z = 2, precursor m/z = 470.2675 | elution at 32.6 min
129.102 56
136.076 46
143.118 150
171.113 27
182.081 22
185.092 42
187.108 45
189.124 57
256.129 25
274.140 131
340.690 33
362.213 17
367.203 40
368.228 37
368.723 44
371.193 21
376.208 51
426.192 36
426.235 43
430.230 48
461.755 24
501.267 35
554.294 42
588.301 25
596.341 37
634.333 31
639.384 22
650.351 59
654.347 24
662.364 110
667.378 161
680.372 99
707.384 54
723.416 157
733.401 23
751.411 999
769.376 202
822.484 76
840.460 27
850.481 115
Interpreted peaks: 171.113 [y2-H2O], 189.124 [y2], 340.690 [b6²⁺], 367.203 [b7-H2O²⁺], 376.208 [b7²⁺], 461.755 [parent-NH3²⁺], 662.364 [b6-H2O], 680.372 [b6], 723.416 [a7], 733.401 [b7-H2O], 751.411 [b7], 822.484 [a8], 840.460 [y8], 850.481 [b8]
Proposed sequence: VPRPETAVA (almost certain)
Mods: none | Theoretical neutral mass: 938.5185 Da | Bond coverage: 4 of 8 | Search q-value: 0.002 | Neutral mass: 938.520 Da | Order not fixed by the main ion series: P2-T6

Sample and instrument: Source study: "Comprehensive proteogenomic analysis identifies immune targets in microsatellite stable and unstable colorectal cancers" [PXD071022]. Taxonomy: Homo sapiens. A protease was not used on the sample before the peptides were measured. Instrument: Orbitrap Ascend.